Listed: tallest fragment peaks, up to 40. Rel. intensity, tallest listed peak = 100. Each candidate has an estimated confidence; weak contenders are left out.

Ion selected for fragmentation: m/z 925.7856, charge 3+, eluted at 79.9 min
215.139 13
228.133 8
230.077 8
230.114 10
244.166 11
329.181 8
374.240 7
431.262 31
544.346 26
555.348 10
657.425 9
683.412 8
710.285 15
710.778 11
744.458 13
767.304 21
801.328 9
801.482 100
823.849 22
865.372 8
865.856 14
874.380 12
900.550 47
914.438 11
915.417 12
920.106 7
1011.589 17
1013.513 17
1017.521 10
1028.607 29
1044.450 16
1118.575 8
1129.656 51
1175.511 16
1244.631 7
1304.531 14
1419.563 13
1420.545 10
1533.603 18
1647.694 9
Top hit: ITNDAREDEMEDNLTQVGSILGNLK, 99%
PTMs: none
Chemical formula: C114H191N33O45S
Error: -1.5 ppm
Intensity explained: 82%
Backbone bonds with an ion: 17 of 24
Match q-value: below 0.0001
Protein match: Synaptosomal-associated protein (SNAP23, A0ABZ3NNG4)
Residues: 154-178
Species: Bos taurus
Residues whose order the peaks leave open: I1-T2, D4-D8, N23-K25
Peak annotations:
801.48 y(8)
1129.66 y(11)
900.55 y(9)
431.26 y(4)
1028.61 y(10)
544.35 y(5)
823.85 b(14)^2
767.30 b(13)^2
1533.60 b(13)
1011.59 y(10)-NH3
1044.45 b(9)
1175.51 b(10)
710.29 b(12)^2
865.86 b(15)-NH3^2
1304.53 b(11)
215.14 b(2)
744.46 y(7)
1419.56 b(12)
915.42 b(8)
874.38 b(15)^2
230.11 internal-TQ
657.43 y(6)
865.37 b(15)-H2O^2
228.13 internal-NL
230.08 internal-ND
329.18 b(3)
920.11 precursor-NH3^3
374.24 y(3)

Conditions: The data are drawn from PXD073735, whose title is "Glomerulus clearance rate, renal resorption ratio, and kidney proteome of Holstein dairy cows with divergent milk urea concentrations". This sample is of Bos taurus origin. Sample conditions: strain: German Holstein; material: kidney cortex and medulla; medium: total mixed ration, 15% crude protein. enzyme=trypsin. Spectrometer: Q Exactive HF.